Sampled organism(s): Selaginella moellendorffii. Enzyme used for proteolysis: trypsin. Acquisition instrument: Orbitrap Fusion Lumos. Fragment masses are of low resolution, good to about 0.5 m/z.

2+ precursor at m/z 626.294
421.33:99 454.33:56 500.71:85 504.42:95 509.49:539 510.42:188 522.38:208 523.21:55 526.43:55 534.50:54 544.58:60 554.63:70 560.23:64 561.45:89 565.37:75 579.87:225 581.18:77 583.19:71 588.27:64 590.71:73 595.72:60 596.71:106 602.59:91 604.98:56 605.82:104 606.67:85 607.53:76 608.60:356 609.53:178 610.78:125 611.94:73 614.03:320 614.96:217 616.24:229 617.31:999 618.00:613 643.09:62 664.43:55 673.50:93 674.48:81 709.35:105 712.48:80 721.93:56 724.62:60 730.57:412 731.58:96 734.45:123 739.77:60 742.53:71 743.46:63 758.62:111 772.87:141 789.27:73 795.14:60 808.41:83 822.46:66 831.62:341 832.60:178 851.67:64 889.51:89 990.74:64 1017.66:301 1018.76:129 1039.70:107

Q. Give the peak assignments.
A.
ion	m/z
parent-H2O^2+	617.31
y(8)^2+	509.49
y(6)	730.57
y(7)	831.62
y(8)	1017.66
b(4)	522.38
y(4)	510.42
y(7) isotope	832.60
y(8) isotope	1018.76
b(3)	421.33
y(6) isotope	731.58
b(4)-H2O	504.42
y(5)	673.50
b(7)	889.51
b(5)-H2O	561.45
y(6)-H2O	712.48
b(6)	742.53
b(4) isotope	523.21

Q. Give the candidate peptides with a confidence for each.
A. SFWTGYFTSR (confident, 99%)

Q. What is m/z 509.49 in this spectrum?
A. The ion observed at m/z 509.49 is y(8)^2+. It represents the last 8 residues (WTGYFTSR), charge 2+.